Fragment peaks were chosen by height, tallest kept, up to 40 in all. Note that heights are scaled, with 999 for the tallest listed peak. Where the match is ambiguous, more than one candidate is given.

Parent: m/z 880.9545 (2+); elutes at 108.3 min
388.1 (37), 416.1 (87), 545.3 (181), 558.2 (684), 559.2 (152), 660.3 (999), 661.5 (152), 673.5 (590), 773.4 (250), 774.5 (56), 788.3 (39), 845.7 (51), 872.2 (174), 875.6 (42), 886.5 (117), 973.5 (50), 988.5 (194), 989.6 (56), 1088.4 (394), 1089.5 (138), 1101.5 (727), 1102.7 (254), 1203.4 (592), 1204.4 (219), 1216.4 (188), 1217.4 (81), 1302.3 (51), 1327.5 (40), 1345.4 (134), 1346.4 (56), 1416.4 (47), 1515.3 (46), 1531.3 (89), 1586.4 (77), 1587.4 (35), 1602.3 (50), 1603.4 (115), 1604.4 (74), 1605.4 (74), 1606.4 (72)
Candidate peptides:
- [TMT6plex]-WEDILSDDVNVAR (99%)
Modifications: a TMT 6/10/11-plex tag on the N-terminus | Monoisotopic mass: 1759.8944 Da | Error: +0.0 ppm | Intensity explained: 88% | Backbone bonds with an ion: 9 of 12 | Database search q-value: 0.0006 | From protein: Cartilage acidic protein 1 (Crtac1, Q8R555) | Protein positions: 158-170 | Neutral mass: 1759.894 Da
Marked peaks:
388.1 37 a1
416.1 87 b1
545.3 181 b2
558.2 684 y5
559.2 152 y5 isotope
660.3 999 b3
661.5 152 unknown
673.5 590 y6 or y12 2+
773.4 250 b4
774.5 56 b4 isotope
788.3 39 y7
845.7 51 unknown
872.2 174 parent-H2O 2+
875.6 42 unknown
886.5 117 b5
973.5 50 b6
988.5 194 y9
989.6 56 y9 isotope
1088.4 394 b7
1089.5 138 b7 isotope
1101.5 727 y10
1102.7 254 y10 isotope
1203.4 592 b8
1204.4 219 b8 isotope
1216.4 188 y11
1217.4 81 y11 isotope
1302.3 51 unknown
1327.5 40 y12-H2O
1345.4 134 y12
1346.4 56 y12 isotope
1416.4 47 b10
1515.3 46 unknown
1531.3 89 unknown
1586.4 77 unknown
1587.4 35 unknown
1602.3 50 unknown
1603.4 115 unknown
1604.4 74 unknown
1605.4 74 unknown
1606.4 72 unknown

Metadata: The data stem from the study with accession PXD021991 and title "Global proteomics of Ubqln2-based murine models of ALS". The study covers Homo sapiens and Mus musculus. Sample conditions: material: hippocampus; tmt channels: Ubqln2 knockout and wild type littermates mixed; method: TMT10-plex SPS-MS3, Orbitrap Fusion; fraction: 1. The digestion used trypsin. Peptides were fragmented with CID. Fragment tolerance: 0.5 m/z.